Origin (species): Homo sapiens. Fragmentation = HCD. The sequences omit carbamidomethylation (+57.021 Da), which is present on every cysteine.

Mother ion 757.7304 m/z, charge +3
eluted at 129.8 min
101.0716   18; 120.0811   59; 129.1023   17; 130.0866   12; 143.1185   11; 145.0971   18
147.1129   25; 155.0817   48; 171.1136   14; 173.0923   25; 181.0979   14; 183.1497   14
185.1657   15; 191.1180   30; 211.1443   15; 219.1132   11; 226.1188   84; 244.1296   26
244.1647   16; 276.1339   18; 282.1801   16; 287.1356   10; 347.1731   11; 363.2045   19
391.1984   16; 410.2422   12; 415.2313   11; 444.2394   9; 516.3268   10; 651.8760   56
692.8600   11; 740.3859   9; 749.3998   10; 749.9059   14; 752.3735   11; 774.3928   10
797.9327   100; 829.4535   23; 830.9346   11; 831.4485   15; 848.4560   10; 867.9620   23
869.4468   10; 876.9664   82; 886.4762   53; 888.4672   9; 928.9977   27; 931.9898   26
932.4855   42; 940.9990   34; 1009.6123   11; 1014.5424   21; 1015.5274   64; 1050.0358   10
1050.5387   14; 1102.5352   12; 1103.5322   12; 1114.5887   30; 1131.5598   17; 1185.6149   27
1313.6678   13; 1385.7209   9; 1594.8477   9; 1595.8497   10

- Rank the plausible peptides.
  - ATAFQGTPLAQAVEGPSENVRK, high, 99%

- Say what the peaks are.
  101.0716 [immonium Q]; 120.0811 [immonium F]; 129.1023 [y1-H2O]; 130.0866 [y1-NH3]; 143.1185 [int(AV-CO)]; 145.0971 [a2]; 147.1129 [y1]; 155.0817 [b2-H2O]; 171.1136 [int(AV)]; 173.0923 [b2]; 183.1497 [int(PL-CO)]; 191.1180 [int(AF-CO)]; 211.1443 [int(PL)]; 219.1132 [int(AF)]; 226.1188 [b3-H2O]; 244.1296 [b3]; 276.1339 [int(FQ)]; 282.1801 [int(PLA)]; 287.1356 [int(QGT)]; 347.1731 [int(AFQ)]; 363.2045 [a4]; 391.1984 [b4]; 410.2422 [int(PLAQ)]; 415.2313 [y7++]; 516.3268 [y4]; 692.8600 [y13++]; 749.3998 [y14++]; 749.9059 [y14++ M+1]; 797.9327 [y15++]; 829.4535 [y7]; 848.4560 [y16++]; 867.9620 [y17-H2O++]; 869.4468 [b9-H2O]; 876.9664 [y17++]; 886.4762 [y8]; 931.9898 [y18-H2O++]; 932.4855 [y18-NH3++]; 940.9990 [y18++]; 1015.5274 [y9]; 1114.5887 [y10]; 1185.6149 [y11]; 1385.7209 [b14]; 1594.8477 [y15]; 1595.8497 [y15 M+1]

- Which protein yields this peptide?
  Cytochrome b-c1 complex subunit 1, mitochondrial (UQCRC1, P31930), residues 189 to 210.

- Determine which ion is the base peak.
  The ion observed at m/z 797.9327 is y15++. It represents the last 15 residues (PLAQAVEGPSENVRK), charge 2+.

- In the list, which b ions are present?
  b2, b3, b4 and b14.